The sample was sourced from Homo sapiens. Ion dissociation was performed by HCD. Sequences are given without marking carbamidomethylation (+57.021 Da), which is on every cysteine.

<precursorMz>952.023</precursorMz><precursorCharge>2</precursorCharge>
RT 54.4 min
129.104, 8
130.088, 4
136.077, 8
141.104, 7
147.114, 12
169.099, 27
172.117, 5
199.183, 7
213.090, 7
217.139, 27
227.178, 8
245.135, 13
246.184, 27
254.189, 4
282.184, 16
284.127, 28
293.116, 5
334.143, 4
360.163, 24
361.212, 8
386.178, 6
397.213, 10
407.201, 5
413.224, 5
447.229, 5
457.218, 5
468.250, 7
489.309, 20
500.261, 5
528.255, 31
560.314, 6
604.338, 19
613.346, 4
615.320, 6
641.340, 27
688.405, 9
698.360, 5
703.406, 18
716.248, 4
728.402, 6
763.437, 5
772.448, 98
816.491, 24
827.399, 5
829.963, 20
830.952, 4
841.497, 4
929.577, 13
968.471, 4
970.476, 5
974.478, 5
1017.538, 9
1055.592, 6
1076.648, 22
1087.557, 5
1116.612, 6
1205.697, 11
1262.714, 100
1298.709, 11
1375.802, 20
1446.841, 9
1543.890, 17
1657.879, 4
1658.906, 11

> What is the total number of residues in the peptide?
The peptide has 17 residues.

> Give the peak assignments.
1262.714: y11; 772.448: y14++; 528.255: b5; 284.127: internal-DPA; 641.340: b6; 217.139: a2; 169.099: internal-PA; 246.184: y2; 816.491: y7; 360.163: b3; 1076.648: y9; 1375.802: y12; 489.309: y4; 829.963: y15++; 604.338: y5; 703.406: y6; 1543.890: y14; 282.184: internal-PAI; 929.577: y8; 245.135: b2; 147.114: y1; 1205.697: y10; 1658.906: y15; 397.213: internal-LDPA; 688.405: y12++; 1446.841: y13; 361.212: y3; 227.178: internal-IL; 129.104: y1-H2O; 199.183: internal-IL-CO; 468.250: internal-PAIGE; 141.104: internal-PA-CO; 213.090: internal-DP; 615.320: internal-PAIGEF; 827.399: b8; 698.360: b7; 500.261: a5; 457.218: b4; 974.478: b9; 447.229: internal-IGEF; 1087.557: b10; 763.437: y14-H2O++; 130.088: y1-NH3; 1657.879: b15; 334.143: internal-GEF; 613.346: a6

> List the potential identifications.
MLDPAIGEFILVDKDVK
Chance of being right: 99%